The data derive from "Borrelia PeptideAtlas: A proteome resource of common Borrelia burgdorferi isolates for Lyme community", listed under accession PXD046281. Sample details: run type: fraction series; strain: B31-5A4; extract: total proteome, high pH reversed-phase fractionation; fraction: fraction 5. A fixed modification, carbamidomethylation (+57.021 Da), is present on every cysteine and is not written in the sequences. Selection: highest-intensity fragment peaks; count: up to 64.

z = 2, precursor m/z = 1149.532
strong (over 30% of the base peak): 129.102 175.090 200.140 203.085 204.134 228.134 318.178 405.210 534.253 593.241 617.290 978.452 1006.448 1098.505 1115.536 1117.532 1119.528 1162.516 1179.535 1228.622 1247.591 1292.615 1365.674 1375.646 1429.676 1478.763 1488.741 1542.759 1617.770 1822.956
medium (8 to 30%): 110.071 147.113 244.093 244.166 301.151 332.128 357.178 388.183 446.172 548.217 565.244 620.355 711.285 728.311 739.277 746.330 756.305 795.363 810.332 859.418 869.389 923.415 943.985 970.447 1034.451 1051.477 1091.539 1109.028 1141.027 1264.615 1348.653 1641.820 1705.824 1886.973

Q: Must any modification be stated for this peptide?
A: Yes, the peptide carries oxidation on M14.

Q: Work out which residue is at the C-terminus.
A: Lysine, K.

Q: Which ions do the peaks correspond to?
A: y1 (147.113) | y2 (204.134) | y3 (318.178) | y4 (405.210) | y5 (534.253) | y7 (810.332) | y8 (923.415) | y9 (1051.477) | y10 (1179.535) | y11 (1292.615) | y12 (1429.676) | y13 (1542.759) | y14 (1705.824) | b2 (203.085) | b3 (332.128) | b4 (446.172) | b5 (593.241) | b6 (756.305) | b7 (869.389) | b8 (1006.448) | b9 (1119.528) | b10 (1247.591) | b11 (1375.646) | b12 (1488.741) | b13 (1617.770) | y1-H2O (129.102) | y3-NH3 (301.151) | y4-NH3 (388.183) | y6-CH4SO (617.290) | y7-CH4SO (746.330) | y8-CH4SO (859.418) | y9-NH3 (1034.451) | y10-CH4SO (1115.536) | y10-NH3 (1162.516) | y11-CH4SO (1228.622) | y12-CH4SO (1365.674) | y13-CH4SO (1478.763) | y14-CH4SO (1641.820) | b6-NH3 (739.277) | a2 (175.090) | a5 (565.244) | a6 (728.311) | a8 (978.452) | a9 (1091.539) | prec-CH4SO^2 (1117.532) | prec-NH3^2 (1141.027) | internal-EN (244.093) | imm H (110.071)

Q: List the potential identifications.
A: AMENFYLHLQQLEM[+15.9949]ESNGK (confidence 99%)

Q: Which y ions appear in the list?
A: y1, y2, y3, y4, y5, y7, y8, y9, y10, y11, y12, y13 and y14.

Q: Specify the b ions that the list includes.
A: b2, b3, b4, b5, b6, b7, b8, b9, b10, b11, b12 and b13.

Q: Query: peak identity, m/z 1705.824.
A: That peak, m/z 1705.824, is y14: the last 14 residues (YLHLQQLEMESNGK), charge 1+.